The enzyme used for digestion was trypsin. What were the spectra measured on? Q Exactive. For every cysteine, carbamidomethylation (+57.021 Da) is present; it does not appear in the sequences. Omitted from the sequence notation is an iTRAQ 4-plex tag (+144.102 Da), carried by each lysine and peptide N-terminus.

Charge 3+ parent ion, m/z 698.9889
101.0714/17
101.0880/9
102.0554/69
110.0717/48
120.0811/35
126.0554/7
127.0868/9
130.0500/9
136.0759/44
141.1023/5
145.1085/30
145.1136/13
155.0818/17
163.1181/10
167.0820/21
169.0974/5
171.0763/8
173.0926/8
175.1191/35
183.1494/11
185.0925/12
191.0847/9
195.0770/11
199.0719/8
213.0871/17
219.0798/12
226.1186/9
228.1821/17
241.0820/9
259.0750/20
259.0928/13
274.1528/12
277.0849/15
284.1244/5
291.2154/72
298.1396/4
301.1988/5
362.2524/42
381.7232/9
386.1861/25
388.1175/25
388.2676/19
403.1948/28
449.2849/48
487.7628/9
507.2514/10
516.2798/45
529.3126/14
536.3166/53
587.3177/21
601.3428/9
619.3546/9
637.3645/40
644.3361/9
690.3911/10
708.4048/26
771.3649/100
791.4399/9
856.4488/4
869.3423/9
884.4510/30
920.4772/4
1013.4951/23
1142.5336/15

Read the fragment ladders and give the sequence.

With m/z 698.9889 and charge 3+, the precursor has a neutral mass of 2093.945 Da.

For the y series, read from the C-terminus and start from water plus a proton (19.018):
y1 291.2154: +272.1976 = K(+144.10)
y2 362.2524: +71.0370 = A
y3 449.2849: +87.0325 = S
y4 536.3166: +87.0317 = S
y5 637.3645: +101.0479 = T
y6 708.4048: +71.0403 = A
From: last y ion; to: whole peptide (MH+); difference: 1386.55 = a gap of unknown composition

b series read N-terminus first; origin at a proton (1.007):
b1 274.1528: +273.1455 = E with the terminal +144.10
b2 403.1948: +129.0420 = E
b3 516.2798: +113.0850 = L/I
b4 587.3177: +71.0379 = A
b? 869.3423: +282.0246 = a gap of unknown composition

Across the two ladders, b 869.3423 to the complement of y 708.4048: 518.21 = a gap of unknown composition

That gives EELA[282.0246 Da][518.21 Da]ATSSAK; these steps do not settle the rest. I and L are not distinguished.

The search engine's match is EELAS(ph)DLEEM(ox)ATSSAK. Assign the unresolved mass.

Gap 282.0246 -> S(ph)D (282.025)
Gap 518.21 -> LEEM(ox) (518.205)
Whole peptide: calculated 2093.932 Da, measured 2093.945.

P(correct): 99%
Explained peaks: immonium E at 102.0554 | cleaved tag at 145.1085 | internal AT-H2O at 155.0818 | internal AT at 173.0926 | internal M(ox)A-CO at 191.0847 | internal M(ox)A at 219.0798 | internal EE-H2O at 241.0820 | internal EM(ox)-H2O at 259.0750 | internal EE at 259.0928 | b1 at 274.1528 | internal EM(ox) at 277.0849 | y1 at 291.2154 | y2 at 362.2524 | b2 at 403.1948 | y3 at 449.2849 | b3 at 516.2798 | y4 at 536.3166 | b4 at 587.3177 | y5-H2O at 619.3546 | y5 at 637.3645 | y6-H2O at 690.3911 | y6 at 708.4048 | b6-H3PO4 at 771.3649 | y7-CH4SO at 791.4399 | b6 at 869.3423 | b7-H3PO4 at 884.4510 | y8-CH4SO at 920.4772 | b8-H3PO4 at 1013.4951 | b9-H3PO4 at 1142.5336